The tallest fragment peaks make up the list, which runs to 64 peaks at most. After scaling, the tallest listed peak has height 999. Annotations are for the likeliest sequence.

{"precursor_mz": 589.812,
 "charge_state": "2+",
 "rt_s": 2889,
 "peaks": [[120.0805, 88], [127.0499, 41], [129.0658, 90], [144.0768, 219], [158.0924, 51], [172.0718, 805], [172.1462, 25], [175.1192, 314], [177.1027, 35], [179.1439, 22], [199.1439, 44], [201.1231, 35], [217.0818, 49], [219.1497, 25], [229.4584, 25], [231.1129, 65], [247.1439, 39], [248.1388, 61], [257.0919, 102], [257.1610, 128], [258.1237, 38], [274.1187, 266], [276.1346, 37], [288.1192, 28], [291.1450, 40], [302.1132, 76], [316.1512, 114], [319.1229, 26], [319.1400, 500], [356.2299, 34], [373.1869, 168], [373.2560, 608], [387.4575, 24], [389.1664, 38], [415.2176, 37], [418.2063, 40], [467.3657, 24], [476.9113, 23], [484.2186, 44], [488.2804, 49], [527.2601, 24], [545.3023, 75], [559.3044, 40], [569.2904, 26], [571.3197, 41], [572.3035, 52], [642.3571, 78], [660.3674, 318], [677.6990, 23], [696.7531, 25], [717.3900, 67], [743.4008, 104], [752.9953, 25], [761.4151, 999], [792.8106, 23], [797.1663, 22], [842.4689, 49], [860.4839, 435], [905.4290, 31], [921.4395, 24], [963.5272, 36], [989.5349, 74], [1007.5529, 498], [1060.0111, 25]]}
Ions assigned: 120.0805 = imm F | 144.0768 = a1 | 158.0924 = y1-NH3 | 172.0718 = b1 | 175.1192 = y1 | 199.1439 = int. VV | 201.1231 = int. VT | 217.0818 = int. TD | 219.1497 = int. FV-CO | 247.1439 = int. FV | 257.1610 = y2-NH3 | 288.1192 = int. ATD | 291.1450 = a2 | 302.1132 = b2-NH3 | 316.1512 = int. TDV | 319.1400 = b2 | 356.2299 = y3-NH3 | 373.2560 = y3 | 389.1664 = int. TATD | 415.2176 = int. TDVV | 418.2063 = b3 | 488.2804 = y4 | 571.3197 = y5-H2O | 572.3035 = y5-NH3 | 642.3571 = y6-H2O | 660.3674 = y6 | 743.4008 = y7-H2O | 761.4151 = y7 | 842.4689 = y8-H2O | 860.4839 = y8 | 905.4290 = b8 | 989.5349 = y9-H2O | 1007.5529 = y9
Proposed peptides:
1. [Carbamyl]-QFVTATDVVR (prob. 0.99)
PTMs: carbamylation on the N-terminus | Elemental formula: C51H83N15O17 | Calculated mass: 1177.6091 Da | Organism: Homo sapiens | Residues the ladder does not order: A5-T6

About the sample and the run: Origin (species): Homo sapiens. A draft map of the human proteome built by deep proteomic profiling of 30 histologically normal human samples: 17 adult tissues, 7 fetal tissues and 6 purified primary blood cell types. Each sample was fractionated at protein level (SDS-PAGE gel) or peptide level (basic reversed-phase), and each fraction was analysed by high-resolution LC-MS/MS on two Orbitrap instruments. The sample: clinical group: histologically normal; time: adult; material: natural killer cells; extract: basic reversed-phase peptide fractionation; method: basic reversed-phase fractionation, LTQ Orbitrap Elite; fraction: 27. Cleaved with trypsin. Fragmented by HCD.